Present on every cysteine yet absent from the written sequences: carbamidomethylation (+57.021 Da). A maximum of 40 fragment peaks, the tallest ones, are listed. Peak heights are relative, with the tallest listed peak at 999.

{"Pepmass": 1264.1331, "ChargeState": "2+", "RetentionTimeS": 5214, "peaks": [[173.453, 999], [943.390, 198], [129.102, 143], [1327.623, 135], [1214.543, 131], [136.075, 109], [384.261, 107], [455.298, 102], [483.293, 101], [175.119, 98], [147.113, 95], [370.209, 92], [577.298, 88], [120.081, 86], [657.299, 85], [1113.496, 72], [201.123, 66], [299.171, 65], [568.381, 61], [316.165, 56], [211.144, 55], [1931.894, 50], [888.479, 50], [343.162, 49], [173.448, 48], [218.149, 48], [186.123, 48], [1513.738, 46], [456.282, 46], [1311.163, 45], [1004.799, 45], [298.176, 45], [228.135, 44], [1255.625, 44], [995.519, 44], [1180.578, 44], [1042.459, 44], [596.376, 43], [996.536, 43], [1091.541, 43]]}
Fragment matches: 175.119 = y_1 +R, 657.299 = y_5, 943.390 = y_8 +GND, 1042.459 = y_9 +V, 1113.496 = y_10 +A, 1214.543 = y_11 +T, 1327.623 = y_12 +L, 1513.738 = y_14 +SV, 1931.894 = y_18, 299.171 = b_4, 483.293 = b_6 +IA, 596.376 = b_7 +L, 996.536 = b_11-H2O, 455.298 = a_6, 568.381 = a_7, 1255.625 = prec-NH3++, 228.135 = internal AVG, 120.081 = imm F, 136.075 = imm Y
Hits:
1. GLAGIALTTDTSVLTAVGNDYGFDR - 90%
Mods: none; Chemical formula: C110H175N29O39; Theoretical neutral mass: 2526.2602 Da; Mass error: -3.4 ppm; From protein: Phosphoheptose isomerase (gmhA, A0AA86APY8); Protein's organism: Sulfurospirillum multivorans; Measured neutral mass: 2526.252 Da; Residues the ladder does not order: G1-G4, I5-A6, T8-T11, S12-V13, G18-D20, Y21-D24

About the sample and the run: Species in the dataset: Sulfurospirillum multivorans and Sulfurospirillum cavolei NBRC 109482. The sample: material: cells; extract: crude extract, short SDS gel cleanup. The digesting enzyme was trypsin. Fragment spectra were generated by HCD and measured on Orbitrap Fusion.